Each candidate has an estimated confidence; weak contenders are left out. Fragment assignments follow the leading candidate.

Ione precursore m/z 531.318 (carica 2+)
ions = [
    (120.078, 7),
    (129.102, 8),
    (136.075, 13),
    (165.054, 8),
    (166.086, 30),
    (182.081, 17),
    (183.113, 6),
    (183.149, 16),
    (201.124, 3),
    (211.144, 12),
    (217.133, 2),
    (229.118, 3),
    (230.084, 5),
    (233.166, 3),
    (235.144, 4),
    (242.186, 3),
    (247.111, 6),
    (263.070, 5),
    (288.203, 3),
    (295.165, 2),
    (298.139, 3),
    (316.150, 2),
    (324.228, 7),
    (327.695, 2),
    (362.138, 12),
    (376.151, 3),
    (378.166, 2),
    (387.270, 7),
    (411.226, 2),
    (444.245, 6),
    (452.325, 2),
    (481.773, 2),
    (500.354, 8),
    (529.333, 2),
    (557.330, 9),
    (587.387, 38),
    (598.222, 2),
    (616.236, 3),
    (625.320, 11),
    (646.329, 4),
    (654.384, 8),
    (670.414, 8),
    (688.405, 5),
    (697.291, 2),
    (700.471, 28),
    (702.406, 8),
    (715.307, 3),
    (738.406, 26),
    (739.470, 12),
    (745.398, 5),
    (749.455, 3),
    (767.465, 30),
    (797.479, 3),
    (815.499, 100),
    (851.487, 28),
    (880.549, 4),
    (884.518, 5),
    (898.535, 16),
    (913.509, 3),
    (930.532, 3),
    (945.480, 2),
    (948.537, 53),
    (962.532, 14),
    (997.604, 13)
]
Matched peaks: 136.075 is imm(Y), 182.081 is y1, 183.149 is a2, 211.144 is b2, 295.165 is y2, 298.139 is internal SDL-H2O, 316.150 is internal SDL, 324.228 is b3, 444.245 is internal LKSD, 452.325 is internal PLLK, 625.320 is y5, 654.384 is internal PLLKSD, 738.406 is y6, 739.470 is a7, 749.455 is b7-H2O, 767.465 is b7, 851.487 is y7, 880.549 is b8, 930.532 is y8-H2O, 948.537 is y8
Best candidate: LPLLKSDLY
P(correct): 0.99
Runners-up: none found
Modified residues: none | Calculated monoisotopic mass: 1060.6168 Da | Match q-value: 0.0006 | Observed mass: 1060.621 Da | Stretches of unproven order: K5-D7
Likely also present: VM[Oxidation]DLSIVRL/2 at m/z 531.31, with 247.111 is b2, 288.203 is y2, 362.138 is b3, 387.270 is y3, 500.354 is y4, 587.387 is y5, 700.471 is y6, 815.499 is y7, 962.532 is y8

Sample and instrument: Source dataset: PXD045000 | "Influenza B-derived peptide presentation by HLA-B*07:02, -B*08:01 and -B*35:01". The sample under study is from Homo sapiens. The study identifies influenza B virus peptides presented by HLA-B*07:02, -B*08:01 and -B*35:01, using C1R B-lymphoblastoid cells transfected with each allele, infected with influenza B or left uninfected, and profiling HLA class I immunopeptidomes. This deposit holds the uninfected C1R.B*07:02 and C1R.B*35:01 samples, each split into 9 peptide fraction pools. Experimental condition: strain: C1R.B*35:01; material: B-lymphoblastoid cells; genotype: transfected with HLA-B*35:01; treatment: uninfected; extract: HLA class I peptides immunopurified with W6/32 antibody; fraction: pool 5. No protease was used to prepare these peptides. The instrument was Q Exactive.